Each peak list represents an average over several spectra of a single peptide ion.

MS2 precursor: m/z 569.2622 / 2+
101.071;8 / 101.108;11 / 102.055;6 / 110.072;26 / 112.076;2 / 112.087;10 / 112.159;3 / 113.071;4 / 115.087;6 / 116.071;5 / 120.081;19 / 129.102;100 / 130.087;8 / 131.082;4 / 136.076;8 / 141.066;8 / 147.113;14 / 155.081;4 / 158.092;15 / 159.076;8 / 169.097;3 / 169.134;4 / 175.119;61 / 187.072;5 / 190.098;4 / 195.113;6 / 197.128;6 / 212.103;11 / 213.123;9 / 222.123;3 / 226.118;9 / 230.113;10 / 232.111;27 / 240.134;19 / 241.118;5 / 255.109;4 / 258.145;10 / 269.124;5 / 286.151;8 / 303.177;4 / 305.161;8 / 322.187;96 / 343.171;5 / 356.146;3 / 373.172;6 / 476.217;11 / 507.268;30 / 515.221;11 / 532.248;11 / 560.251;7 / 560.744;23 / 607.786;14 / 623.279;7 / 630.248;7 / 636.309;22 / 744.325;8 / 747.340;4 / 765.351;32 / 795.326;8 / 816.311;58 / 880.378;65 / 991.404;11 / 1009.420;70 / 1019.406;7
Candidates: {"KEDEEGFQR": 0.99}
Modifications: none
Chemical formula: C47H72N14O19
Share of listed intensity explained: 46%
Protein: Uncharacterized protein YehS (yehS, P33355)
Organism: Escherichia coli
Order not fixed by the main ion series: G6-F7
Labelled peaks: 101.071 -> imm(Q), 101.108 -> a1, 102.055 -> imm(E), 112.087 -> imm(R-17), 120.081 -> imm(F), 158.092 -> y1-17, 159.076 -> internal EG-28, 175.119 -> y1, 187.072 -> internal EG, 240.134 -> b2-18, 241.118 -> b2-17, 258.145 -> b2, 286.151 -> y2-17, 303.177 -> y2, 356.146 -> b3-17, 373.172 -> b3, 507.268 -> y4, 560.251 -> prec-18^2, 560.744 -> prec-17^2, 636.309 -> y5, 747.340 -> y6-18, 765.351 -> y6, 880.378 -> y7, 991.404 -> y8-18, 1009.420 -> y8

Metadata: Source species: Escherichia coli. How were the ions fragmented? By HCD.